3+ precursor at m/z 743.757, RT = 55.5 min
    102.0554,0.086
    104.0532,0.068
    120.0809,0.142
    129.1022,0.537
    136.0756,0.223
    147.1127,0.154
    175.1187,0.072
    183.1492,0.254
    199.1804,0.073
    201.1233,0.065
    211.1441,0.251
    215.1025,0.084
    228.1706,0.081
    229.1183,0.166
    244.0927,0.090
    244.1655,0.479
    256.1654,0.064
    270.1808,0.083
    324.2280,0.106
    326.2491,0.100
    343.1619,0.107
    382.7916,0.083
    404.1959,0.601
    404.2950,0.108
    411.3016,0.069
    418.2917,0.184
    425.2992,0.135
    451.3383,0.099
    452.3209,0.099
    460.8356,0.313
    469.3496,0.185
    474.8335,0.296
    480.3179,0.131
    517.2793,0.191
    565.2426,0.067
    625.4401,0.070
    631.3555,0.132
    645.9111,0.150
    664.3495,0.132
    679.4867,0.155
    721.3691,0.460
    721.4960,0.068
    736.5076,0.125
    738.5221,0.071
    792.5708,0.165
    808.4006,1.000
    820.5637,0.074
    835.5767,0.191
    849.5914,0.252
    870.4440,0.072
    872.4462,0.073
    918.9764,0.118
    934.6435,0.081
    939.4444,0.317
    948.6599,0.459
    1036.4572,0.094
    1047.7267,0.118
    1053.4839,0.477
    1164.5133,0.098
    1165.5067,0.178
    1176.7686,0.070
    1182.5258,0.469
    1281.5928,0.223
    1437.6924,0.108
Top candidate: KVKLPIIGVVENMSGFIC[+57.0215]PK (high, 99%)
Elemental formula: C102H173N25O26S2
Explained intensity: 78%
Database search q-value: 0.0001
Protein: Cytosolic Fe-S cluster assembly factor NUBP1 (NUBP1, P53384)
Observed mass: 2228.249 Da
Stretches of unproven order: K1-V2, K3-L4, P5-I6
Fragment annotation: 102.0554 imm. E, 104.0532 imm. M, 120.0809 imm. F, 129.1022 y1-H2O, 147.1127 y1, 201.1233 internal-VE-CO, 211.1441 b2-NH3, 228.1706 b2, 229.1183 internal-VE, 244.0927 internal-EN, 244.1655 y2, 256.1654 internal-GVV, 270.1808 internal-IGV, 324.2280 internal-LPI, 343.1619 internal-VEN, 404.1959 y3, 425.2992 b8²⁺, 451.3383 b4-H2O, 452.3209 b4-NH3, 469.3496 b4, 474.8335 b9²⁺, 480.3179 internal-PIIGV, 517.2793 y4, 645.9111 b12²⁺, 664.3495 y5, 679.4867 b6, 721.3691 y6, 792.5708 b7, 808.4006 y7, 849.5914 b8, 872.4462 y16-NH3²⁺, 939.4444 y8, 948.6599 b9, 1036.4572 y9-NH3, 1047.7267 b10, 1053.4839 y9, 1164.5133 y10-H2O, 1165.5067 y10-NH3, 1176.7686 b11, 1182.5258 y10, 1281.5928 y11, 1437.6924 y13

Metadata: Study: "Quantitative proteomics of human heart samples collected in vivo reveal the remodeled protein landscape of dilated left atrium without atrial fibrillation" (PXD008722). organism=Homo sapiens. Digest: trypsin. Instrument used: Q Exactive. Fragmentation used: HCD.